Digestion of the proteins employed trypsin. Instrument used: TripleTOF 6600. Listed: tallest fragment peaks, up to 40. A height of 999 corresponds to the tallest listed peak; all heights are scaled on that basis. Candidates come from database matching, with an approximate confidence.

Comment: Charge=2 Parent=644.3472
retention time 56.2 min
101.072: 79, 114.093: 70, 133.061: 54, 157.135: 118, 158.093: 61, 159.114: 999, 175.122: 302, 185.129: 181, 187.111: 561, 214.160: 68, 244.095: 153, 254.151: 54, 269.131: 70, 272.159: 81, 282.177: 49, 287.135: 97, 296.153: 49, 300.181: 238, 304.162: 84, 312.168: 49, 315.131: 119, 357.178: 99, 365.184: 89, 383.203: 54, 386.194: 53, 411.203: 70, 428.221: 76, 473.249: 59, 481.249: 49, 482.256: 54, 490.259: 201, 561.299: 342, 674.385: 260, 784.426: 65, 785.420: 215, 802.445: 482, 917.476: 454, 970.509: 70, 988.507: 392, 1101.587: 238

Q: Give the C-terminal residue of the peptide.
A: Arginine (R)

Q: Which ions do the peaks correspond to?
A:
y(1) +R	175.122
y(2) +E	304.162
y(4) +SV	490.259
y(5) +A	561.299
y(6) +L	674.385
y(7) +Q	802.445
y(8) +D	917.476
y(9) +A	988.507
y(10) +L	1101.587
b(2) +SV	187.111
y(1)-NH3	158.093
y(2)-NH3	287.135
y(7)-H2O	784.426
y(7)-NH3	785.420
y(9)-H2O	970.509
b(3)-H2O	282.177
a(2)	159.114
int. LA-CO	157.135
int. LA	185.129
int. DQ	244.095
int. LAS-H2O	254.151
int. LAS	272.159
int. ADQ	315.131
int. DQL	357.178
imm(Q)	101.072

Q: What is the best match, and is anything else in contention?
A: SVLADQLASVER (prob. 99%)

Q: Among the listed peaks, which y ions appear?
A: y1, y2, y4, y5, y6, y7, y8, y9 and y10.